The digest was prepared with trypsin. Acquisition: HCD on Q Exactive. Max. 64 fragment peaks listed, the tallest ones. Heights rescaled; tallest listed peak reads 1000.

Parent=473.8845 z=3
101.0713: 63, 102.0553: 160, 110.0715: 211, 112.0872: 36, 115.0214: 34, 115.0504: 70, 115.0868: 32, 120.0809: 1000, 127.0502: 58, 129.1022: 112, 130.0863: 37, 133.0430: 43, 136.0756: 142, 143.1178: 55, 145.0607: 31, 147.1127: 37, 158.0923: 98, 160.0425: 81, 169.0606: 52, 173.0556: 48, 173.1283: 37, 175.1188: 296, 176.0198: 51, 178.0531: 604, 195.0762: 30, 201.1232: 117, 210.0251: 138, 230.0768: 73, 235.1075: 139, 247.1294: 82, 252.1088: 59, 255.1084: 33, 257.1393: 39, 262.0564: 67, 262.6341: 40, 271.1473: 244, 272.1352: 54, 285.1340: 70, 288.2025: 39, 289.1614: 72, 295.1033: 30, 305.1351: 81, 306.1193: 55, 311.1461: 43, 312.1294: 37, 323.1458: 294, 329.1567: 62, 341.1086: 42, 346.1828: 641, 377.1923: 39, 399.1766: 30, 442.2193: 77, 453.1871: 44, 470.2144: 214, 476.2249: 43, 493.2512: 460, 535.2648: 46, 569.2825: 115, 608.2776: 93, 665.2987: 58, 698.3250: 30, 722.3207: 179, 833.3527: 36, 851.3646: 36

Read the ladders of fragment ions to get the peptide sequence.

A precursor at m/z 473.8845 with charge 3+ means a neutral mass of 1418.632 Da.

y-ion ladder, read starting at the C-terminus, from H2O plus a proton (19.018):
y1 175.1188: +156.1010 = R
y2 289.1614: +114.0426 = N
y3 346.1828: +57.0214 = G
y4 493.2512: +147.0684 = F
y5 608.2776: +115.0264 = D
y6 665.2987: +57.0211 = G
y7 722.3207: +57.0220 = G
y8 851.3646: +129.0439 = E
Beyond the last y ion, up to the whole peptide (MH+): 568.27 = residues left unassigned

b ladder as read from the N-terminus, with a proton (1.007) as the base:
b? 323.1458: +322.1385 = residues left unassigned
b? 470.2144: +147.0686 = F
b? 569.2825: +99.0681 = V
b? 698.3250: +129.0425 = E

Reading, N- to C-terminus: <gap 322.1385>FVEGGDFGNR (unresolved stretches are given as masses).

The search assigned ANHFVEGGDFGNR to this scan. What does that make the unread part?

ANH accounts for the 322.1385 gap (calc. 322.139).
The peptide's calculated mass is 1418.633 Da.

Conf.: 99%
Fragment annotation:
120.0809,Imm-F
346.1828,y3+
493.2512,y4+
175.1188,y1+
323.1458,b3+
470.2144,b4+
110.0715,Imm-H
722.3207,y7+
102.0553,Imm-E
569.2825,b5+
158.0923,a2+
608.2776,y5+
247.1294,y4++
305.1351,b3-H2O+
442.2193,a4+
230.0768,internal GGD
289.1614,y2+
115.0504,internal GG
285.1340,internal HF
329.1567,y3-NH3+
252.1088,internal NH
665.2987,y6+
306.1193,b3-NH3+
272.1352,y2-NH3+
169.0606,b2-NH3+
173.0556,internal GD
453.1871,b4-NH3+
476.2249,y4-NH3+
257.1393,internal HF-CO
112.0872,Imm-R-NH3
833.3527,y8-H2O+
851.3646,y8+
145.0607,internal GD-CO
399.1766,internal NHF
698.3250,b6+